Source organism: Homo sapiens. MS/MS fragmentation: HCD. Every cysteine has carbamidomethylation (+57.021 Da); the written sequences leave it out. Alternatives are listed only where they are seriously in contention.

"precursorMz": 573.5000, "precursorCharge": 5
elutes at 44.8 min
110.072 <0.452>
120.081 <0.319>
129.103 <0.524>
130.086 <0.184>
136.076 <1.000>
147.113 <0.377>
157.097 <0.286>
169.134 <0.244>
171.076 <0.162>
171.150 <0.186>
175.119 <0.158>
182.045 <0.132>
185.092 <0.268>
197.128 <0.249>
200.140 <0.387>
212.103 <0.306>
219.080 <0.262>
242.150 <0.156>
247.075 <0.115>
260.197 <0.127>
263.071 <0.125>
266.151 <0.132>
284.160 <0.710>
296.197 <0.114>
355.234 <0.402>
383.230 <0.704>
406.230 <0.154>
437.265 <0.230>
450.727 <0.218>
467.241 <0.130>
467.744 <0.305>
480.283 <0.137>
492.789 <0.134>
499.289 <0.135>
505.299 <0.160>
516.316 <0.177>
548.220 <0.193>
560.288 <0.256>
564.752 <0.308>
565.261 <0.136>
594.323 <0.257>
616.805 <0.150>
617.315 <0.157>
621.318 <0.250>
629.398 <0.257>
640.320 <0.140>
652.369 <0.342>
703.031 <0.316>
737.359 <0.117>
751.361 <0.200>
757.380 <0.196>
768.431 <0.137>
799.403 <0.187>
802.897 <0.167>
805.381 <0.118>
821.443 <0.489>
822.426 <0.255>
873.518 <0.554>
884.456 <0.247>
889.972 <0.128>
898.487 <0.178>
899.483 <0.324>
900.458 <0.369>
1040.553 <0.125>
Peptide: SPVVPNYDNVHPNYHKEPFLQQLK - 99%
PTMs: none | Formula: C132H195N35O37 | Backbone bonds with an ion: 13 of 23 | Protein's organism: Homo sapiens | Order not shown by the fragments: S1-P2, D8-V10, P12-E17, P18-F19
Peak annotations:
* 136.076 = immonium Y
* 284.160 = b3
* 383.230 = b4
* 873.518 = y7
* 129.103 = y1-H2O
* 821.443 = y13²⁺
* 110.072 = immonium H
* 355.234 = a4
* 147.113 = y1
* 120.081 = immonium F
* 703.031 = y17³⁺
* 212.103 = int. PN
* 157.097 = a2
* 185.092 = b2
* 594.323 = b6
* 629.398 = y5
* 197.128 = int. PV
* 169.134 = int. PV-CO
* 437.265 = y7²⁺
* 130.086 = y1-NH3
* 516.316 = y4
* 242.150 = int. LQ
* 640.320 = int. PNYHK
* 480.283 = b5
* 499.289 = y4-NH3
* 266.151 = b3-H2O
* 889.972 = y14²⁺
* 260.197 = y2
* 296.197 = int. PVV